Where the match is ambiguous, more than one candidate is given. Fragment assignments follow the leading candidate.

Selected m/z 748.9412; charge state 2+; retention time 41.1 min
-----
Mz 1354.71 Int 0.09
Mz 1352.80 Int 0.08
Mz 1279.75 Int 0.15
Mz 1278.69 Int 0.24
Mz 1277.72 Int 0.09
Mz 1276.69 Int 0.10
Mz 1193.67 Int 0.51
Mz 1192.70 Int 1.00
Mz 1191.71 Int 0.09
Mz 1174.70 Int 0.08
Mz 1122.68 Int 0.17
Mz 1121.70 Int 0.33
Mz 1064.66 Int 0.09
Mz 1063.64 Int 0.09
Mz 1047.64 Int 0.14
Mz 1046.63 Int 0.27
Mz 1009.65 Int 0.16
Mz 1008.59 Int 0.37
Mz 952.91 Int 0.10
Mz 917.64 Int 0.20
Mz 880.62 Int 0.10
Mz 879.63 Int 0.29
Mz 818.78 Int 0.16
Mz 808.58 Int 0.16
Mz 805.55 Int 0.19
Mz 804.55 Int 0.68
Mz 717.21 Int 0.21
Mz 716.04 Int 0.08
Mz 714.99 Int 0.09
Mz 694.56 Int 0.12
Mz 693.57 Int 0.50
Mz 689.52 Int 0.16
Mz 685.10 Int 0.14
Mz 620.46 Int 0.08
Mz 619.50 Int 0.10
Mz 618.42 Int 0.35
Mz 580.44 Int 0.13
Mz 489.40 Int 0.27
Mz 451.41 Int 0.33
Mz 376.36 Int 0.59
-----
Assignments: y1 = 451.41, y2 = 580.44, y3 = 693.57, y4 = 808.58, y5 = 879.63, y6 = 1008.59, y7 = 1121.70, b1 = 376.36, b2 = 489.40, b3 = 618.42, b4 = 689.52, b5 = 804.55, b6 = 917.64, b7 = 1046.63, b3 isotope = 619.50, y3 isotope = 694.56, b5 isotope = 805.55, y5 isotope = 880.62, y6 isotope = 1009.65, b7 isotope = 1047.64, y7 isotope = 1122.68
Peptide call: (itraq8)-AIEADIEK(itraq8)
Assignment confidence: 99%
PTMs: an iTRAQ 8-plex tag on the N-terminus and an iTRAQ 8-plex tag on K8; Formula: C52[13C]14H113N15[15N]2O21; Precursor mass error: -1.9 ppm; Intensity explained: 62%; Bond coverage: 7 of 7; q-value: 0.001; Stretches of unproven order: none

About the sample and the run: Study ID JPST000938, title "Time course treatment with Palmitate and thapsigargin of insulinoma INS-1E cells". The sample originates from Rattus rattus. Peptides were produced with trypsin as the protease. Peptides were fragmented with CID and the spectra were recorded on LTQ Orbitrap Velos. Fragment m/z values are accurate only to about 0.5.